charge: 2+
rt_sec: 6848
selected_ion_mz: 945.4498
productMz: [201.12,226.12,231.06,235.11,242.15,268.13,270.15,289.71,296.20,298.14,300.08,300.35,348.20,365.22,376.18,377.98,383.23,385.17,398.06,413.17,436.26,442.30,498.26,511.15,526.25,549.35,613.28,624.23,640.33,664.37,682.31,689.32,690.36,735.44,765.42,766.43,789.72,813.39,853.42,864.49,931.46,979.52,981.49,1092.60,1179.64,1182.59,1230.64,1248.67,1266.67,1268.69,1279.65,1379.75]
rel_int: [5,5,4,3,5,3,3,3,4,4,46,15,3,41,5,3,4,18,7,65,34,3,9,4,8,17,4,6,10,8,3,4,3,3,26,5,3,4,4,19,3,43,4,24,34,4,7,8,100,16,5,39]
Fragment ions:
- 365.22: y3
- 436.26: y4
- 549.35: y5
- 664.37: y6
- 765.42: y7
- 864.49: y8
- 979.52: y9
- 1092.60: y10
- 1179.64: y11
- 1266.67: y12
- 1379.75: y13
- 231.06: b2
- 398.06: b3
- 511.15: b4
- 624.23: b5
- 348.20: y3-NH3
- 1248.67: y12-H2O
- 300.08: b3-H3PO4
- 413.17: b4-H3PO4
- 526.25: b5-H3PO4
- 613.28: b6-H3PO4
- 201.12: IS internal
Peptide call: DDS(ph)IISSLDVTDIAPSR(+6) (confidence 99%)
Mods: phosphorylation on S3 and a heavy SILAC label on R17
Calculated monoisotopic mass: 1888.8762 Da
Mass error: +4.7 ppm
Share of listed intensity explained: 77%
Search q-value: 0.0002
Taxon: Homo sapiens
Order not fixed by the main ion series: P15-R17

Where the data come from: The biological material was derived from Homo sapiens. Conditions of this sample: strain: Jurkat (CD22BBz CAR clone) co-incubated with NALM6; material: cells; time: 15 min co-incubation; extract: phosphopeptides (TiO2 and Fe-NTA enrichment); fraction: high pH fraction 6. The proteins underwent trypsin digestion. Tandem mass spectra were obtained on Q Exactive HF-X by means of HCD fragmentation.